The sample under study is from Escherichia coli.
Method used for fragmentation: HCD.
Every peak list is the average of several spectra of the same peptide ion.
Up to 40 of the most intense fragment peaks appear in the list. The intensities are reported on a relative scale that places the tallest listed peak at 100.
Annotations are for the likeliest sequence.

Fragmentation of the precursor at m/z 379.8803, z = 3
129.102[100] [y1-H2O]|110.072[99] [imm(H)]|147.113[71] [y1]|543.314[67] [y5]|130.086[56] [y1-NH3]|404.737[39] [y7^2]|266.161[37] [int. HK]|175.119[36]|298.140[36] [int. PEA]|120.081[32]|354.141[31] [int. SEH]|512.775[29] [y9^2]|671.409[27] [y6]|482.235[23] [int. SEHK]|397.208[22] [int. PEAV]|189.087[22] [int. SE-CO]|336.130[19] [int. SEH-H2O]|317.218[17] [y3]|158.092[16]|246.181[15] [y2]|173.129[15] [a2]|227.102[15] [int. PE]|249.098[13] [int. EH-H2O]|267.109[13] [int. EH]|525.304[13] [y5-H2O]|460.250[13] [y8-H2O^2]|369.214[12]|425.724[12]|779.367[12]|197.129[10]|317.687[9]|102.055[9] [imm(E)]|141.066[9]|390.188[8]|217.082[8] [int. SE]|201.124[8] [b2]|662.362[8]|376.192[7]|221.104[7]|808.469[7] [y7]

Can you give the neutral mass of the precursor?
With 1.00728 as the proton mass, (m/z − 1.00728) × 3 = 1136.619 Da.

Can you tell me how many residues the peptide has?
Residue count: 10.

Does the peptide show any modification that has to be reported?
The answer is no.

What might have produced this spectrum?
ISEHKPEAVK
Est. probability: 0.99